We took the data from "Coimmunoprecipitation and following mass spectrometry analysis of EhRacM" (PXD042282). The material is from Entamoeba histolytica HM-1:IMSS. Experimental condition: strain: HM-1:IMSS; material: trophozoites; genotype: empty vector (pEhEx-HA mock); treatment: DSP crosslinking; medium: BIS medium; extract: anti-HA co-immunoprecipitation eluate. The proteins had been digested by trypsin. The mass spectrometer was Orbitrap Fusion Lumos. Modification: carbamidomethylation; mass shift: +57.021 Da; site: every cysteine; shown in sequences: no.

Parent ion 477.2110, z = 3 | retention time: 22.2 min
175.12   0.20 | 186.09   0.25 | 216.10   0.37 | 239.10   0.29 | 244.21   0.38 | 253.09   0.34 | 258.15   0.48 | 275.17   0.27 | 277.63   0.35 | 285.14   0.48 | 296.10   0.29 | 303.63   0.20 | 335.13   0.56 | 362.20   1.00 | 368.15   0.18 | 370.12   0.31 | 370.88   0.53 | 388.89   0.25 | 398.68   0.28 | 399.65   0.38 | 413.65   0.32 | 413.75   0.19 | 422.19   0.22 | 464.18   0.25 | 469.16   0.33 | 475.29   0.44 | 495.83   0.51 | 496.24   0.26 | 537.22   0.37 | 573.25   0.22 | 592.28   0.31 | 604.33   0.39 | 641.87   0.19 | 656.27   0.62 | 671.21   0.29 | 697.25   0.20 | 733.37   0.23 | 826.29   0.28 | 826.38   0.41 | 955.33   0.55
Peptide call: FHHDCEEISQK
Estimated probability: 99%
Also possible: none found
Chemical formula: C60H88N18O21S | Matched intensity: 47% | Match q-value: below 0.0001 | Taxon: Entamoeba histolytica | Neutral mass: 1428.611 Da | Order not shown by the fragments: F1-H2, Q10-K11
Peak identities:
175.12   0.20 [unknown] | 186.09   0.25 [unknown] | 216.10   0.37 [internal SQ] | 239.10   0.29 [unknown] | 244.21   0.38 [unknown] | 253.09   0.34 [internal HD] | 258.15   0.48 [y2-NH3] | 275.17   0.27 [y2] | 277.63   0.35 [unknown] | 285.14   0.48 [b2] | 296.10   0.29 [unknown] | 303.63   0.20 [unknown] | 335.13   0.56 [unknown] | 362.20   1.00 [y3] | 368.15   0.18 [unknown] | 370.12   0.31 [unknown] | 370.88   0.53 [unknown] | 388.89   0.25 [unknown] | 398.68   0.28 [unknown] | 399.65   0.38 [unknown] | 413.65   0.32 [b6++] | 413.75   0.19 [unknown] | 422.19   0.22 [b3] | 464.18   0.25 [unknown] | 469.16   0.33 [b7-H2O++] | 475.29   0.44 [y4] | 495.83   0.51 [unknown] | 496.24   0.26 [unknown] | 537.22   0.37 [b4] | 573.25   0.22 [y9++] | 592.28   0.31 [unknown] | 604.33   0.39 [y5] | 641.87   0.19 [unknown] | 656.27   0.62 [unknown] | 671.21   0.29 [unknown] | 697.25   0.20 [b5] | 733.37   0.23 [y6] | 826.29   0.28 [b6] | 826.38   0.41 [unknown] | 955.33   0.55 [b7]
Another precursor seems to contribute: GAGLCTM(ox)TK (2+), giving 186.09 = b3, 496.24 = y4, 656.27 = y5, 826.38 = y7